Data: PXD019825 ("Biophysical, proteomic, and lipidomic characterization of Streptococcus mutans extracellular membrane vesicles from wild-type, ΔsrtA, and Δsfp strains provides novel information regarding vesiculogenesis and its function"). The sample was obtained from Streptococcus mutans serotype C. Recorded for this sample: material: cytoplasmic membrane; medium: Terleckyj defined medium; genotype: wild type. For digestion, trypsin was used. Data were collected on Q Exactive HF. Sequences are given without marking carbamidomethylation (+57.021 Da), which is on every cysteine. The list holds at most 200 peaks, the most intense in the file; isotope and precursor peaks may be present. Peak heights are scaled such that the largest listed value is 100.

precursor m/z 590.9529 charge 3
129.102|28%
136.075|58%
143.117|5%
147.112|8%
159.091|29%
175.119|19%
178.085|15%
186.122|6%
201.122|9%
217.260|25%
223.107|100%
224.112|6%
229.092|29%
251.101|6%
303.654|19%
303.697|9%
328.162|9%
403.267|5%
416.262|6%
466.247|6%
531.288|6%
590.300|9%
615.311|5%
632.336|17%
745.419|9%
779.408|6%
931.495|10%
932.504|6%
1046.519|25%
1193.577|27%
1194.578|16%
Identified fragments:
147.112 y1+ +K
403.267 y3+ +QK
632.336 y5+ +ND
745.419 y6+ +L
931.495 y7+ +W
466.247 y7++
1046.519 y8+ +D
1193.577 y9+ +F
251.101 b2+ +SY
129.102 y1-H2O+
615.311 y5-NH3+
223.107 a2+
229.092 internal NN
328.162 internal NNV
136.075 Y immonium
159.091 W immonium
224.112 a2+ isotope
932.504 y7+ isotope
1194.578 y9+ isotope
Shortlist:
- SYNNVFDWLNDQKK, probability 0.99
Calculated monoisotopic mass: 1769.8373 Da | Error: -0.2 ppm | Matched intensity: 75% | Backbone bonds with an ion: 8 of 13 | Neutral mass: 1769.837 Da